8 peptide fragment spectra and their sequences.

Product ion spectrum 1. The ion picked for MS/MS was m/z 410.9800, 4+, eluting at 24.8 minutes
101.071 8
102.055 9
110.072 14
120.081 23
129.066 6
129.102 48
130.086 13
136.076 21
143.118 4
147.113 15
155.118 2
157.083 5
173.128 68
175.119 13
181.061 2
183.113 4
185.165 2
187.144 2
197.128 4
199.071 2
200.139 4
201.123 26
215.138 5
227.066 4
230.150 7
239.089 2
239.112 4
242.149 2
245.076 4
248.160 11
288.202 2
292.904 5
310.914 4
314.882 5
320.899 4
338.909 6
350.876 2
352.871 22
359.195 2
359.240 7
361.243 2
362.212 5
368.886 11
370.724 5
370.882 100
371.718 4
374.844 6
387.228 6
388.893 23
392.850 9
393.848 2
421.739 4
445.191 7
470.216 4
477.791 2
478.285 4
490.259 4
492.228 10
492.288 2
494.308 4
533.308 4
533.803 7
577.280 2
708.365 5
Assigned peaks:
147.113  y1
248.160  y2
361.243  y3
370.724  y6^2+
477.791  y8^2+
201.123  b2
445.191  b4
129.102  y1-18
130.086  y1-17
230.150  y2-18
362.212  y6-17^2+
533.308  y9-17^2+
183.113  b2-18
173.128  a2
101.071  imm. Q
102.055  imm. E
110.072  imm. H
Ranking:
#1 SLEDLQLTHNKITK at M+1: high
Mods: none
Chemical formula: C71H122N20O24
Order not fixed by the main ion series: S1-L2, E3-D4, L5-Q6, L7-T8, H9-K11

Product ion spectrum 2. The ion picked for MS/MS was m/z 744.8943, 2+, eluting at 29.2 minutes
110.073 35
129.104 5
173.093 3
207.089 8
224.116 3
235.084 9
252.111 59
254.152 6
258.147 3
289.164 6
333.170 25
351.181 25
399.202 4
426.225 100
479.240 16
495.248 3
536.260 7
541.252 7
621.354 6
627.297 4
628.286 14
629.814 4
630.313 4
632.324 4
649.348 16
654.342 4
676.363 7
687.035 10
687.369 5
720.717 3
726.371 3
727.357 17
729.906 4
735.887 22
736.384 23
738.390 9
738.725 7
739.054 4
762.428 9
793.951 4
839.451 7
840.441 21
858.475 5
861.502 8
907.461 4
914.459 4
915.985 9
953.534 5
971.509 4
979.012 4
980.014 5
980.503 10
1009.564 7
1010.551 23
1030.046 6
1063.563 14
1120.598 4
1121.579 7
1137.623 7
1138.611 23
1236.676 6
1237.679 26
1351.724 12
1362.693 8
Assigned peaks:
289.164  y3
426.225  y4
541.252  y5
628.286  y6
727.357  y7
840.441  y8
953.534  y9
1010.551  y10
1138.611  y11
1237.679  y12
1351.724  y13
676.363  y13^2+
252.111  b2
351.181  b3
479.240  b4
536.260  b5
649.348  b6
762.428  b7
861.502  b8
1063.563  b10
1120.598  y11-18
1121.579  y11-17
235.084  b2-17
333.170  b3-18
632.324  b6-17
224.116  a2
621.354  a6
735.887  prec-18^2+
736.384  prec-17^2+
399.202  NVQG internal
110.073  imm. H
Ranking:
#1 HNVQGIIVSN(+0.98)HGGR: very high
Mods: deamidation on N10
Chemical formula: C62H101N23O20
Order not fixed by the main ion series: G12-R14

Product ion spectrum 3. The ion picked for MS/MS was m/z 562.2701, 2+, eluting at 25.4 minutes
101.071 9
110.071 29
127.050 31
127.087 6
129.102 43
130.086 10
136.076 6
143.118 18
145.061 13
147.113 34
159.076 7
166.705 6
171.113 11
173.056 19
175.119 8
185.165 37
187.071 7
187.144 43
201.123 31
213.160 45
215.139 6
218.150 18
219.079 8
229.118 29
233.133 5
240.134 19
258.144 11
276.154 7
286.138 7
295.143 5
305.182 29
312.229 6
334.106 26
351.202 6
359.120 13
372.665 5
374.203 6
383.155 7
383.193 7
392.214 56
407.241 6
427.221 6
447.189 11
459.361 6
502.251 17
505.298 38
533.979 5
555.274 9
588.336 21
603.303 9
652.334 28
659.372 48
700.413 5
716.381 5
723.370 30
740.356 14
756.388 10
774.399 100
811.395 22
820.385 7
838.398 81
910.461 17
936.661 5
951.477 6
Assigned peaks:
147.113  y1
218.150  y2
305.182  y3
392.214  y4
505.298  y5
652.334  y6
723.370  y7
838.398  y8
951.477  y9
173.056  b2
286.138  b3
129.102  y1-18
130.086  y1-17
201.123  y2-17
374.203  y4-18
588.336  y6-64
659.372  y7-64
774.399  y8-64
820.385  y8-18
383.155  b4-18
145.061  a2
258.144  a3
334.106  DAM(+15.99) internal
447.189  IDAM(+15.99) internal
Ranking:
#1 GDIDAM(+15.99)ISSAK: very high
Mods: oxidation on M6
Chemical formula: C45H78N12O19S
Order not fixed by the main ion series: G1-D2

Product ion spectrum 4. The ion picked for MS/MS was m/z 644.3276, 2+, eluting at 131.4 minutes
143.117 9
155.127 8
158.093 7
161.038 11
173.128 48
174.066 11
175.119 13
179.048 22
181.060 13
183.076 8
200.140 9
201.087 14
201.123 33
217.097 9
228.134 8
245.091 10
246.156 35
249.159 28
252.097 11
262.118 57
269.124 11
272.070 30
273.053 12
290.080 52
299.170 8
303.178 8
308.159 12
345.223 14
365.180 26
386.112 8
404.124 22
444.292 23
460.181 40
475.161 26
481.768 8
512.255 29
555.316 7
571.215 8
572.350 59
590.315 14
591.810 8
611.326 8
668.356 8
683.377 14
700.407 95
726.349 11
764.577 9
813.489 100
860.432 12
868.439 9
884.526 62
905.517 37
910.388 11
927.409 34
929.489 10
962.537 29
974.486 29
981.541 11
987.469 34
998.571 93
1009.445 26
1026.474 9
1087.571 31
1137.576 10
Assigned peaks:
175.119  y1
246.156  y2
345.223  y3
444.292  y4
572.350  y5
700.407  y6
813.489  y7
884.526  y8
998.571  y9
290.080  b2
404.124  b3
475.161  b4
158.093  y1-17
683.377  y6-17
981.541  y9-17
272.070  b2-18
273.053  b2-17
386.112  b3-18
571.215  b5-17
200.140  QV-28 internal
228.134  QV internal
299.170  NAL internal
Ranking:
#1 C(+57.02)Q(+0.98)NALQQVVAR: very high
Mods: carbamidomethylation on C1 and deamidation on Q2
Chemical formula: C52H90N18O18S
Order not fixed by the main ion series: C1-Q2

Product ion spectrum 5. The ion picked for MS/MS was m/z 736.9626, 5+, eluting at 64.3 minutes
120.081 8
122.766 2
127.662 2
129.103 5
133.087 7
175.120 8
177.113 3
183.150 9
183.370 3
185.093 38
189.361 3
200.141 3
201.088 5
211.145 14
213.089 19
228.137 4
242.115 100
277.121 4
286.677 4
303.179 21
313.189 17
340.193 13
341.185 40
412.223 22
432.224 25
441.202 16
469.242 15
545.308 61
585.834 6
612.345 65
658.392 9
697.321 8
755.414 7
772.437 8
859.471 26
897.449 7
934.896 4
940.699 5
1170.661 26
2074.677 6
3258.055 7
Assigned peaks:
175.120  y1
303.179  y2
432.224  y3
545.308  y4
658.392  y5
772.437  y6
859.471  y7
1170.661  y10
585.834  y10^2+
755.414  y13^2+
185.093  b2
242.115  b3
341.185  b4
412.223  b5
469.242  b6
313.189  a4
183.150  PL-28 internal
200.141  NI-28 internal
201.088  EA internal
211.145  PL internal
213.089  PD internal
228.137  NI internal
277.121  EF internal
441.202  PDVE internal
120.081  imm. F
Ranking:
#1 (+42.01)-AAGVAGWGVEAEEFEDAPDVEPLEPTLSNIIEQR: high
Mods: acetylation on the N-terminus
Chemical formula: C162H246N40O58
Order not fixed by the main ion series: A1-A2, W7-E21, P22-E24, P25-L27

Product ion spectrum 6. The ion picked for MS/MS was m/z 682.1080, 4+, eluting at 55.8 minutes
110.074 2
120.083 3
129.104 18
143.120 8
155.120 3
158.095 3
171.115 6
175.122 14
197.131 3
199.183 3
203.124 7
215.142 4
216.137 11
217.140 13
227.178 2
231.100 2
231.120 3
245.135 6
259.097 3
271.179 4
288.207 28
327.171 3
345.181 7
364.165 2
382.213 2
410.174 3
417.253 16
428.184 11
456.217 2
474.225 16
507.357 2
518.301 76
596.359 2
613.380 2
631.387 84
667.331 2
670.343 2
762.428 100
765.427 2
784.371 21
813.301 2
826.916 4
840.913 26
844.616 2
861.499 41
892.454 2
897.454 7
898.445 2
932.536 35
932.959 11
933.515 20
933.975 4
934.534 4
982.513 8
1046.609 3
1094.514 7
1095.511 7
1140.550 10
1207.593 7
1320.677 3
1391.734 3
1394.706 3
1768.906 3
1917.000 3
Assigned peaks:
175.122  y1
288.207  y2
417.253  y3
518.301  y4
631.387  y5
762.428  y6
861.499  y7
932.536  y8
216.137  b2
345.181  b3
474.225  b4
670.343  b6
1140.550  b10
784.371  b15^2+
840.913  b16^2+
897.454  b17^2+
982.513  b19^2+
158.095  y1-17
271.179  y2-17
613.380  y5-18
327.171  b3-18
456.217  b4-18
143.120  AV-28 internal
171.115  AV internal
197.131  PV internal
199.183  II-28 internal
203.124  VM-28 internal
215.142  IT internal
217.140  MI-28 internal
227.178  II internal
231.100  TE internal
231.120  VM internal
245.135  MI internal
259.097  EE internal
428.184  PGTGD internal
667.331  PVTMTH internal
110.074  imm. H
Ranking:
#1 SKEEPVTMTHPGTGDIIAVMITELR: very high
Mods: none
Chemical formula: C117H197N31O39S2
Order not fixed by the main ion series: S1-K2, P5-V6, T7-H10, P11-D15

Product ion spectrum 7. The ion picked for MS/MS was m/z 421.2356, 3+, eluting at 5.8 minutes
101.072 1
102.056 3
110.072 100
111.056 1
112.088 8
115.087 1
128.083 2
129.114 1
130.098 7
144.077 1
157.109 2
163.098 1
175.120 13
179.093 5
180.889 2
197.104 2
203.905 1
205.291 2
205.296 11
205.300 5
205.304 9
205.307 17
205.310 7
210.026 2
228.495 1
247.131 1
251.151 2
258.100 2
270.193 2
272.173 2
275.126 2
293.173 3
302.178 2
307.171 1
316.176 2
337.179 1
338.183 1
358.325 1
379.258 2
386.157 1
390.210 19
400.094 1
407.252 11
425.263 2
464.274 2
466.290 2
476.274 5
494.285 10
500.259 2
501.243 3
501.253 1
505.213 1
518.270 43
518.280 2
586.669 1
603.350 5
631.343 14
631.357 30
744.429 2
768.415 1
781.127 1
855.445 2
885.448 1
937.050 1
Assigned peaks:
175.120  y1
390.210  y3
518.270  y4
631.357  y5
768.415  y6
855.445  y7
270.193  b2
407.252  b3
494.285  b4
631.343  b5
316.176  b5^2+
744.429  b6
157.109  y1-18
500.259  y4-18
501.243  y4-17
476.274  b4-18
307.171  b5-18^2+
129.114  a1
379.258  a3
466.290  a4
603.350  a5
251.151  LH internal
338.183  LHS internal
101.072  imm. Q
110.072  imm. H
112.088  imm. R-17
Ranking:
#1 RLHSHLQSQR: very high
Mods: none
Chemical formula: C52H88N22O15
Order not fixed by the main ion series: R1-L2, S8-Q9

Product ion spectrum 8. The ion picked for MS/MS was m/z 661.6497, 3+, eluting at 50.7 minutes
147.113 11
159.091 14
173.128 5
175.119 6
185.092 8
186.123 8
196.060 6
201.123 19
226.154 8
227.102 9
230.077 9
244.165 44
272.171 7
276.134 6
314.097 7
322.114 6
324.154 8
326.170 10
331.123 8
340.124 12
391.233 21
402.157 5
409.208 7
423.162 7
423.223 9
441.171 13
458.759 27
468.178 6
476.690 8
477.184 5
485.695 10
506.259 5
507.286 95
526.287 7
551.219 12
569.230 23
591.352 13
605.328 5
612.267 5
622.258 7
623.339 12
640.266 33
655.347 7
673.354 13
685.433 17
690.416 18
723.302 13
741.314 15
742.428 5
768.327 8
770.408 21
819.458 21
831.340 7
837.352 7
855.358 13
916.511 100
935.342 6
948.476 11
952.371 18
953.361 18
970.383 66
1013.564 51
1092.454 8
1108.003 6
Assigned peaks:
147.113  y1
244.165  y2
391.233  y3
591.352  y5
690.416  y6
819.458  y7
916.511  y8
458.759  y8^2+
1013.564  y9
507.286  y9^2+
340.124  b3
441.171  b4
569.230  b5
640.266  b6
741.314  b7
855.358  b8
970.383  b9
485.695  b9^2+
226.154  y2-18
322.114  b3-18
423.162  b4-18
551.219  b5-18
622.258  b6-18
723.302  b7-18
837.352  b8-18
952.371  b9-18
953.361  b9-17
476.690  b9-18^2+
477.184  b9-17^2+
612.267  a6
173.128  VT-28 internal
201.123  VT internal
227.102  PE internal
230.077  ND internal
324.154  PPE internal
326.170  PEV internal
331.123  TND internal
423.223  PPEV internal
526.287  PEVTV internal
623.339  PPEVTV internal
673.354  PEVTVF internal
Ranking:
#1 SN(+0.98)HTQATNDPPEVTVFPK: very high
Mods: deamidation on N2
Chemical formula: C86H131N23O31
Order not fixed by the main ion series: S1-H3, T14-V15

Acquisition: Taxonomy: Homo sapiens. Protease: trypsin. Tandem mass spectra were obtained by HCD.